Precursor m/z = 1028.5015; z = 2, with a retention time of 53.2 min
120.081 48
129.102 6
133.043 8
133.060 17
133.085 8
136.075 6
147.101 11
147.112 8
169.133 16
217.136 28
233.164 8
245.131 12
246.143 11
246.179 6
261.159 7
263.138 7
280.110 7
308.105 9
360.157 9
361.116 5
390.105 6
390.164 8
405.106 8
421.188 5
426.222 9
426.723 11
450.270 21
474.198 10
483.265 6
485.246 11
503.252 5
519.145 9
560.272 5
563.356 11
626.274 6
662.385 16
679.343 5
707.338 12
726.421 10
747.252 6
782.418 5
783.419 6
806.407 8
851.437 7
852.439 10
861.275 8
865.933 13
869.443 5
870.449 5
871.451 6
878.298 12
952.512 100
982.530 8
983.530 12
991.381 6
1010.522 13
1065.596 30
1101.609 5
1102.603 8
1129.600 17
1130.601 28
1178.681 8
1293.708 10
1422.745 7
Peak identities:
y(1)+ +K: 147.11
y(2)+ +V: 246.18
y(4)+ +GF: 450.27
y(5)+ +L: 563.36
y(6)+ +Y: 726.42
y(8)+ +PE: 952.51
y(9)+ +I: 1065.60
y(10)+ +I: 1178.68
y(11)+ +D: 1293.71
y(12)+ +E: 1422.75
b(2)+ +IM: 245.13
b(3)+ +D: 360.16
b(4)+ +N: 474.20
b(7)+ +C(+57.02)ED: 878.30
b(8)+ +I: 991.38
y(1)-H2O+: 129.10
b(7)-NH3+: 861.28
a(2)+: 217.14
int(MDN): 361.12
int(DNC(+57.02)): 390.11
int(PEY): 390.16
int(C(+57.02)ED): 405.11
int(IPEY): 503.25
int(DNC(+57.02)E): 519.15
int(PEYLG): 560.27
int(PEYLGF): 707.34
imm. F: 120.08
imm. C(cam): 133.04
imm. Y: 136.08
Rank 1: IMDNC(+57.02)EDIIPEYLGFVK
Match probability: 0.90
Molecular formula: C92H142N20O29S2; Theoretical neutral mass: 2054.9693 Da; Share of listed intensity explained: 56%; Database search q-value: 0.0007; Precursor neutral mass: 2054.988 Da; Order not fixed by the main ion series: I1-M2, P10-E11, G14-F15

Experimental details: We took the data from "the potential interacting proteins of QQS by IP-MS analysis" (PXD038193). Sample origin: Arabidopsis thaliana. Experimental condition: material: anthers; time: flower stage 12-15; genotype: QQS overexpression (35S:QQS-Flag); extract: anti-FLAG immunoprecipitation. The proteins had been digested by trypsin. Fragmentation was carried out by HCD, with LTQ as the instrument.